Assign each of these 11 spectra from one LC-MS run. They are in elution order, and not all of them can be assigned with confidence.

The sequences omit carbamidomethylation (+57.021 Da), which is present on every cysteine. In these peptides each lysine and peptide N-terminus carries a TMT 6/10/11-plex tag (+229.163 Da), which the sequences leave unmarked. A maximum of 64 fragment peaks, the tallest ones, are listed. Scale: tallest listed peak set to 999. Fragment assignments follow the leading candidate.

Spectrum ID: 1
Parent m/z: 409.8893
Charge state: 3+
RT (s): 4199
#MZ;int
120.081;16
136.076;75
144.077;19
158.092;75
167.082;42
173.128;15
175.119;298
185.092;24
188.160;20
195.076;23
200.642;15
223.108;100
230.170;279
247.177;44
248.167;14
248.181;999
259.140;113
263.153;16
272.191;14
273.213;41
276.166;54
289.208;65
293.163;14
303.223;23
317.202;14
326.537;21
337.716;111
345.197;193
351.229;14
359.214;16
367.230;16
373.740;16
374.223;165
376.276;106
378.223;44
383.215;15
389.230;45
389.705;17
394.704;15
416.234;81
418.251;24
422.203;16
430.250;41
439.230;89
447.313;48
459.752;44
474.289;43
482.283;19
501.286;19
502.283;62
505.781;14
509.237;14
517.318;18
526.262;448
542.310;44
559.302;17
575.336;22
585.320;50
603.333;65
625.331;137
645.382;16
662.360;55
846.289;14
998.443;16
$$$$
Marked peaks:
mz,ion
175.119,y1
276.166,y2
439.230,y3
526.262,y4
625.331,y5
374.223,b2
502.283,b3
603.333,b4
158.092,y1-NH3
259.140,y2-NH3
422.203,y3-NH3
509.237,y4-NH3
585.320,b4-H2O
474.289,a3
575.336,a4
136.076,imm. Y
230.170,whole tag
Peptide: GSQTVSYTR (near certain)
Mass error: +0.2 ppm | Share of listed intensity explained: 43% | Backbone bonds with an ion: 7 of 8

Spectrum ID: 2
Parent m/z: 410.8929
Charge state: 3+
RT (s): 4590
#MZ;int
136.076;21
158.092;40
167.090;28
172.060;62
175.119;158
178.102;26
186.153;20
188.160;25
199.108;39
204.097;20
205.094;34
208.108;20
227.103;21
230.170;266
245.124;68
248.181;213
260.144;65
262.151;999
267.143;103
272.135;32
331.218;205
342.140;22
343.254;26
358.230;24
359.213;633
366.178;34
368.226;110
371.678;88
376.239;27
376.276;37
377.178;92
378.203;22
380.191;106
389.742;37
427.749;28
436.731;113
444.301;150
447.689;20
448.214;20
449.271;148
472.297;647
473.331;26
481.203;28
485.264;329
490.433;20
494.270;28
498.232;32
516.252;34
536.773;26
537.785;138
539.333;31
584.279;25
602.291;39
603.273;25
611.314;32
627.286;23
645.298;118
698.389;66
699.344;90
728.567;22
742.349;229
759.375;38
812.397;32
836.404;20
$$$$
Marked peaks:
mz,ion
175.119,y1
262.151,y2
377.178,y3
267.143,y4(2+)
759.375,y6
380.191,y6(2+)
436.731,y7(2+)
359.213,b1
472.297,b2
698.389,b4
427.749,b5(2+)
485.264,b6(2+)
158.092,y1-NH3
245.124,y2-NH3
516.252,y4-NH3
645.298,y5-NH3
742.349,y6-NH3
371.678,y6-NH3(2+)
331.218,a1
444.301,a2
199.108,int PE-CO
227.103,int PE
272.135,int RD
498.232,int PERD
230.170,whole tag
Peptide: EIPERDSR (near certain)
Mass error: +0.1 ppm | Share of listed intensity explained: 74% | Backbone bonds with an ion: 6 of 7

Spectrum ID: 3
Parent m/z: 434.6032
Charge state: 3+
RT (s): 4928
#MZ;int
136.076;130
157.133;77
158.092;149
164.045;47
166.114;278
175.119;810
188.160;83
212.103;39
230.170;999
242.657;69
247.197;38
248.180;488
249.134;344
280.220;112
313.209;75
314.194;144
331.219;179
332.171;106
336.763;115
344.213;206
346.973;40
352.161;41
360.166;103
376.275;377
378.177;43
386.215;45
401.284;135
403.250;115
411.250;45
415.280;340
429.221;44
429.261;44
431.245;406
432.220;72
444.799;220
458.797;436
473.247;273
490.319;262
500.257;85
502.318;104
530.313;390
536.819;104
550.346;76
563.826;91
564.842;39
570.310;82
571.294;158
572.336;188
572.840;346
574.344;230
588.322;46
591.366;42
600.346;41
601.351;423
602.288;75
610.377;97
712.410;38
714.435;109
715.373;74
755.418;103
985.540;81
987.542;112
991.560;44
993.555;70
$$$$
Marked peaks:
mz,ion
175.119,y1
386.215,y3
473.247,y4
602.288,y5
715.373,y6
415.280,b3(2+)
458.797,b4(2+)
158.092,y1-NH3
230.170,whole tag
Peptide: KLESPNR (near certain)
Mass error: +0.7 ppm | Share of listed intensity explained: 30% | Backbone bonds with an ion: 5 of 6

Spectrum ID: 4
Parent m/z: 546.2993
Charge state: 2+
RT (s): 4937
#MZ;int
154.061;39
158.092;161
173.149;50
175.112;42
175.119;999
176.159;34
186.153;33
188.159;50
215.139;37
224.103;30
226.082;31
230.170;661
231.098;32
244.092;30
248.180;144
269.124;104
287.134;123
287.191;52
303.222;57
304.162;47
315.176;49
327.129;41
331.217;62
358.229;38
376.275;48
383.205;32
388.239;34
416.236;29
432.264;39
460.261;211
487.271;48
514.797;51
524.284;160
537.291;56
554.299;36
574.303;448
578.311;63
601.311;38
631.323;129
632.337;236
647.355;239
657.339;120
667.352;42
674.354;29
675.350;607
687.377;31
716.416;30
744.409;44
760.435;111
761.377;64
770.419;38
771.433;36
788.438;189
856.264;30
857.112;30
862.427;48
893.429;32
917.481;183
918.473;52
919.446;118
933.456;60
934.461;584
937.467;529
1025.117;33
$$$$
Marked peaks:
mz,ion
175.119,y1
304.162,y2
632.337,y5
761.377,y6
331.217,b1
460.261,b2
574.303,b3
675.350,b4
788.438,b5
917.481,b6
158.092,y1-NH3
287.134,y2-NH3
657.339,b4-H2O
770.419,b5-H2O
303.222,a1
432.264,a2
647.355,a4
760.435,a5
537.291,p-H2O(2+)
215.139,int TL
226.082,int EN-H2O
244.092,int EN
230.170,whole tag
Peptide: TENTLER (near certain)
Mass error: +1.7 ppm | Share of listed intensity explained: 60% | Backbone bonds with an ion: 6 of 6

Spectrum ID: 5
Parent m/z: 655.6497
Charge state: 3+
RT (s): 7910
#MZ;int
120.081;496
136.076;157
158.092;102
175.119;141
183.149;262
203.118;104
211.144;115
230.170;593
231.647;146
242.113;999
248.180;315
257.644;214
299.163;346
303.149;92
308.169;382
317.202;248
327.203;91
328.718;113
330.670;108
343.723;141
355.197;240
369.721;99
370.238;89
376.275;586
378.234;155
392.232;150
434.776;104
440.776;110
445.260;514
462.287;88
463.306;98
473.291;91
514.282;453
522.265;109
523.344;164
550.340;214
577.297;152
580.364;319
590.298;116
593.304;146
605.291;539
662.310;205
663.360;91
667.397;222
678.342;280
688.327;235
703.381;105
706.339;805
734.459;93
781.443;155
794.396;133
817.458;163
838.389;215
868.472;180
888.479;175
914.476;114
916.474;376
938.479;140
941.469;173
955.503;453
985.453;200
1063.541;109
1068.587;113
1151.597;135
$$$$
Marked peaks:
mz,ion
175.119,y1
317.202,b1
445.260,b2
605.291,b3
706.339,b4
916.474,b6
1063.541,b7
158.092,y1-NH3
838.389,y7-CH4SO
985.453,y8-CH4SO
688.327,b4-H2O
577.297,a3
678.342,a4
888.479,a6
120.081,imm. F
136.076,imm. Y
230.170,whole tag
Peptide: SQCTPLFM[Oxidation]NAYTMR (likely); alternatively SQCTPLFMNAYTM[Oxidation]R (long shot)

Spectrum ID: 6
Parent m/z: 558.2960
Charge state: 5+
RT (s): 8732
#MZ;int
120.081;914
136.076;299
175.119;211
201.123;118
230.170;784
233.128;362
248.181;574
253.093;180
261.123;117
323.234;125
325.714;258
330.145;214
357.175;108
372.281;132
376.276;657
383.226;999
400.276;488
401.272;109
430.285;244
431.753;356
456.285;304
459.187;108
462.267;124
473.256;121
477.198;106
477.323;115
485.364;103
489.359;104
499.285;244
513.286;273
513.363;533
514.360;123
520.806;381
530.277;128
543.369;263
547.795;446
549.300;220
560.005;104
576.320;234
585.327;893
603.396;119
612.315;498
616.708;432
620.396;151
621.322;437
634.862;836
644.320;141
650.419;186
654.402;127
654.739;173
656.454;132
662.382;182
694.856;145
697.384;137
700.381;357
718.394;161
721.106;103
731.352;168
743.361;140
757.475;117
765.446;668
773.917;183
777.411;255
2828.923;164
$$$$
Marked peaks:
mz,ion
376.276,y1
323.234,y3(2+)
456.285,y5(2+)
520.806,y6(2+)
585.327,y7(2+)
634.862,y8(2+)
700.381,y9(2+)
773.917,y10(2+)
400.276,b2
513.363,b3
650.419,b4
325.714,b4(2+)
765.446,b5
383.226,b5(2+)
431.753,b6(2+)
513.286,b7(2+)
621.322,b9(2+)
694.856,b10(2+)
757.475,y4-NH3
576.320,y7-H2O(2+)
547.795,b8-H2O(2+)
612.315,b9-H2O(2+)
372.281,a2
485.364,a3
233.128,int PY-CO
253.093,int HD
261.123,int PY
477.198,int PYSE
120.081,imm. F
136.076,imm. Y
230.170,whole tag
Peptide: GIIHDPYSEFMVEEHELRK (near certain)
Mass error: -1.1 ppm | Share of listed intensity explained: 68% | Backbone bonds with an ion: 14 of 18

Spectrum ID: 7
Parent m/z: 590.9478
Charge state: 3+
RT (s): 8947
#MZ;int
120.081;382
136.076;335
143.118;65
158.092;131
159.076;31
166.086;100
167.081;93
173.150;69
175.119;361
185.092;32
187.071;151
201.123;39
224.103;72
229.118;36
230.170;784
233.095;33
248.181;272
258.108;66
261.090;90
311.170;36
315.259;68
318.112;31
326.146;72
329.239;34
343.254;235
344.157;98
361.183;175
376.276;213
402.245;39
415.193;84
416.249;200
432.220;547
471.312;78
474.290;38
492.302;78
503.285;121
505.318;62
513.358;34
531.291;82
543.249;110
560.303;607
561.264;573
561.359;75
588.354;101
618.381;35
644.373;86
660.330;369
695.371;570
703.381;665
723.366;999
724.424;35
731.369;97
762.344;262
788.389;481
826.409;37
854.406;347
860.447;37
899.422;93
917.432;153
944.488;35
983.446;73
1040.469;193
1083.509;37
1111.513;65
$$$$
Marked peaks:
mz,ion
175.119,y1
361.183,y3
432.220,y4
561.264,y5
660.330,y6
731.369,y7
788.389,y8
917.432,y9
416.249,b1
503.285,b2
560.303,b3
723.366,b4
854.406,b5
983.446,b6
1040.469,b7
1111.513,b8
158.092,y1-NH3
344.157,y3-NH3
415.193,y4-NH3
543.249,y5-H2O
899.422,y9-H2O
695.371,a4
826.409,a5
1083.509,a8
159.076,int EG-CO
187.071,int EG
201.123,int VE-CO
229.118,int VE
233.095,int ME-CO
258.108,int EGA
261.090,int ME
318.112,int MEG
136.076,imm. Y
230.170,whole tag
Peptide: WSGYMEGAVEAGER (near certain)
Mass error: -1.7 ppm | Share of listed intensity explained: 70% | Backbone bonds with an ion: 12 of 13

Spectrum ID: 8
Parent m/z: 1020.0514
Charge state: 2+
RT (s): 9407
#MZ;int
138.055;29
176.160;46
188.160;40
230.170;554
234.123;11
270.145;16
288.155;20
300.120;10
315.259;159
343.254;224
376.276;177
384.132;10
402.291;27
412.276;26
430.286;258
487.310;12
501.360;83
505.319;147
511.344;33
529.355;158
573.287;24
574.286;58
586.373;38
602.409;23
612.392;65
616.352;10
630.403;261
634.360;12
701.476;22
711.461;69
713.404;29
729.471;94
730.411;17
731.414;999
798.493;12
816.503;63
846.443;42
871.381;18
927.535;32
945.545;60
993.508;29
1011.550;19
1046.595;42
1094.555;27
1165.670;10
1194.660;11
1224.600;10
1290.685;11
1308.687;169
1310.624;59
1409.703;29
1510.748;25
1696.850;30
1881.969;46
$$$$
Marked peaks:
mz,ion
376.276,y1
505.319,y2
634.360,y3
731.414,y4
846.443,y5
993.508,y6
1094.555,y7
1310.624,y9
1409.703,y10
1510.748,y11
1696.850,y13
343.254,b1
430.286,b2
529.355,b3
630.403,b4
729.471,b5
816.503,b6
945.545,b7
1046.595,b8
1308.687,b10
487.310,y2-H2O
616.352,y3-H2O
713.404,y4-H2O
412.276,b2-H2O
511.344,b3-H2O
612.392,b4-H2O
711.461,b5-H2O
798.493,b6-H2O
927.535,b7-H2O
1290.685,b10-H2O
315.259,a1
402.291,a2
501.360,a3
602.409,a4
701.476,a5
270.145,int SVT-H2O
288.155,int SVT
230.170,whole tag
Peptide: ISVTVSETFDPEEK (near certain)
Mass error: +0.3 ppm | Share of listed intensity explained: 91% | Backbone bonds with an ion: 13 of 13

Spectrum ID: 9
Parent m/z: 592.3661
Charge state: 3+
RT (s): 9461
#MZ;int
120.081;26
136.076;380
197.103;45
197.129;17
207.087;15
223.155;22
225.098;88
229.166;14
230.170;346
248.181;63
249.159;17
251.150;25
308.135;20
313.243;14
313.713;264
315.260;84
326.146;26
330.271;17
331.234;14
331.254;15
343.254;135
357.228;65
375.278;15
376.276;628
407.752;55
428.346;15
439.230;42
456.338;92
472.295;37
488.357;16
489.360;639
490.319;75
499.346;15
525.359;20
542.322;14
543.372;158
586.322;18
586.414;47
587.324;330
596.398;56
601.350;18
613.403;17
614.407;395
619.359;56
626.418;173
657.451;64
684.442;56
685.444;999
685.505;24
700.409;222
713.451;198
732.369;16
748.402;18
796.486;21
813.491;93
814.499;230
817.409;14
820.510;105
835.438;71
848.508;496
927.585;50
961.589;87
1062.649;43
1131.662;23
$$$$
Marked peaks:
mz,ion
376.276,y1
489.360,y2
626.418,y3
313.713,y3(2+)
713.451,y4
357.228,y4(2+)
814.499,y5
407.752,y5(2+)
927.585,y6
343.254,b1
456.338,b2
543.372,b3
614.407,b4
685.444,b5
848.508,b6
961.589,b7
1062.649,b8
700.409,b11(2+)
796.486,y5-H2O
525.359,b3-H2O
596.398,b4-H2O
1131.662,b9-H2O
315.260,a1
428.346,a2
586.414,a4
657.451,a5
820.510,a6
197.103,int SH-CO
207.087,int SH-H2O
223.155,int HL-CO
225.098,int SH
251.150,int HL
308.135,int TSH-H2O
326.146,int TSH
439.230,int ITSH
136.076,imm. Y
230.170,whole tag
Peptide: LLSAAYITSHLK (near certain)
Mass error: +0.3 ppm | Share of listed intensity explained: 85% | Backbone bonds with an ion: 11 of 11

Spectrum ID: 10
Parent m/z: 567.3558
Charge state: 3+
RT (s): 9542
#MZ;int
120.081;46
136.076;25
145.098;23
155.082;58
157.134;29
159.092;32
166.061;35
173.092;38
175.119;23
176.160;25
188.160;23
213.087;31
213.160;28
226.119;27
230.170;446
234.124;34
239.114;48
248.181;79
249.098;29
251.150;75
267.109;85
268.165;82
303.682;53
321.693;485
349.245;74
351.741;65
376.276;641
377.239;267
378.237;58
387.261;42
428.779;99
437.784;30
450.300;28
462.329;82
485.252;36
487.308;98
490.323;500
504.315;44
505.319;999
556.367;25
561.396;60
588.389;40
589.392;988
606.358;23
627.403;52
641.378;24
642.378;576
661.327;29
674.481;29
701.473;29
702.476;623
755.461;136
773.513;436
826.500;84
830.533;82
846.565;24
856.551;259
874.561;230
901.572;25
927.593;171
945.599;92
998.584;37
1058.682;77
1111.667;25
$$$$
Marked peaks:
mz,ion
376.276,y1
505.319,y2
642.378,y3
321.693,y3(2+)
755.461,y4
378.237,y4(2+)
826.500,y5
998.584,y7
1111.667,y8
377.239,b1
490.323,b2
589.392,b3
702.476,b4
773.513,b5
874.561,b6
945.599,b7
1058.682,b8
487.308,y2-H2O
856.551,b6-H2O
927.593,b7-H2O
349.245,a1
462.329,a2
561.396,a3
674.481,a4
846.565,a6
145.098,int AT-CO
155.082,int AT-H2O
173.092,int AT
213.160,int IV
239.114,int HE-CO
249.098,int HE-H2O
251.150,int LH
267.109,int HE
120.081,imm. F
230.170,whole tag
Peptide: FIVLATALHEK (near certain)
Mass error: +1.0 ppm | Share of listed intensity explained: 87% | Backbone bonds with an ion: 10 of 10

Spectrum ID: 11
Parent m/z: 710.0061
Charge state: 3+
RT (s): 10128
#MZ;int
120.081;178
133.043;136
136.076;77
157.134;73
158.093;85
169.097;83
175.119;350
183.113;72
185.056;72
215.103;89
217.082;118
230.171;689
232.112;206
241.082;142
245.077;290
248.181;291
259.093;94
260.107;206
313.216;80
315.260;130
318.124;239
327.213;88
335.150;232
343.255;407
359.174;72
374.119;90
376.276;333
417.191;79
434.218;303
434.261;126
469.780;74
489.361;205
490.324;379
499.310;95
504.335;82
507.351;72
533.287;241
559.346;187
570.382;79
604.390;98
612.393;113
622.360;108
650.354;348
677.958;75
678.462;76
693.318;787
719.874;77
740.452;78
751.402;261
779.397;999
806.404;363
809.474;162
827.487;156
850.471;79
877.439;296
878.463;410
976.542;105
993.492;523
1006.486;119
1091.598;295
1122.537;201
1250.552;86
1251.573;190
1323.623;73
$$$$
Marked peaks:
mz,ion
175.119,y1
335.150,y2
434.218,y3
533.287,y4
693.318,y5
806.404,y6
877.439,y7
1006.486,y8
1250.552,y10
343.255,b1
490.324,b2
650.354,b3
779.397,b4
878.463,b5
993.492,b6
1122.537,b7
1251.573,b8
158.093,y1-NH3
318.124,y2-NH3
417.191,y3-NH3
315.260,a1
622.360,a3
751.402,a4
850.471,a5
215.103,int VD
217.082,int DE-CO
232.112,int CV-CO
241.082,int EE-H2O
245.077,int DE
259.093,int EE
260.107,int CV
359.174,int CVV
374.119,int DEE
120.081,imm. F
133.043,imm. C(cam)
230.171,whole tag
Peptide: LFCEVDEEAICVVCR (near certain)
Mass error: -1.7 ppm | Share of listed intensity explained: 74% | Backbone bonds with an ion: 14 of 14

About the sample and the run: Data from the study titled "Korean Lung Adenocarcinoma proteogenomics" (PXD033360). This one is from Homo sapiens. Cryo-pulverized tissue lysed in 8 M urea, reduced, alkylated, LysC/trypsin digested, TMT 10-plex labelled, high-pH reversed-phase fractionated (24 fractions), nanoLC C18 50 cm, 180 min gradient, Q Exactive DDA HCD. Recorded for this sample: material: lung tissue; clinical group: never-smoker lung adenocarcinoma without EGFR or ALK alteration; extract: tryptic peptides, high-pH reversed-phase fraction, global proteome; fraction: 9. The digestion used trypsin. Instrument: Q Exactive, HCD.